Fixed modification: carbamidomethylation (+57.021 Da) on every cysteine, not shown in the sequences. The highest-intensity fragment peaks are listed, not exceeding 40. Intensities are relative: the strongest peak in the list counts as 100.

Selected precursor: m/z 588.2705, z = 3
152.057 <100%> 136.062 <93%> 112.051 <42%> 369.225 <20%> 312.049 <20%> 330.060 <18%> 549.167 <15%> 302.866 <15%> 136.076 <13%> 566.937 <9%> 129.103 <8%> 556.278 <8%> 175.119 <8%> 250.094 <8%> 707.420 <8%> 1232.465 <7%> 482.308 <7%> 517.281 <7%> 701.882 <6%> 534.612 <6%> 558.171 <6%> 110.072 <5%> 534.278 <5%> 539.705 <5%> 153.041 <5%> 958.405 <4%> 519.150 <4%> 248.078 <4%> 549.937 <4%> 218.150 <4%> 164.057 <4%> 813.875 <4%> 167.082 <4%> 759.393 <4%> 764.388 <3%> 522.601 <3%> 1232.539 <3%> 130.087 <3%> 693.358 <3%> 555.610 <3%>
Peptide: M[Oxidation]DDNLRQS[Phospho]PQLPPR
Probability correct: 0.90
Modified residues: oxidation on M1 and phosphorylation on S8
Elemental formula: C69H116N23O27PS
Monoisotopic mass: 1761.7869 Da
Species: Homo sapiens
Neutral mass: 1761.790 Da
Identified fragments:
| m/z | ion |
|---|---|
| 175.119 | y1 |
| 369.225 | y3 |
| 482.308 | y4 |
| 707.420 | y6 |
| 693.358 | y11 2+ |
| 701.882 | y12-H3PO4 2+ |
| 759.393 | y13-H3PO4 2+ |
| 958.405 | b8-H3PO4 |
| 555.610 | p-H3PO4 3+ |
| 566.937 | p-CH4SO 3+ |

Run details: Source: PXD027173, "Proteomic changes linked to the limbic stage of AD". This sample is of Homo sapiens origin. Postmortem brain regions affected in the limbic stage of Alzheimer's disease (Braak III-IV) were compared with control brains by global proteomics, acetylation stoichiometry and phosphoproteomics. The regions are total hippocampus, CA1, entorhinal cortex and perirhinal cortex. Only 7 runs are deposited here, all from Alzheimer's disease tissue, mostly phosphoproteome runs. Sample details: material: brain tissue, entorhinal cortex; clinical group: Alzheimer's disease (Braak stage III-IV); extract: Fe(III)-IMAC phosphopeptide enrichment. For digestion, trypsin was used. MS instrument: Q Exactive HF | fragmentation: HCD.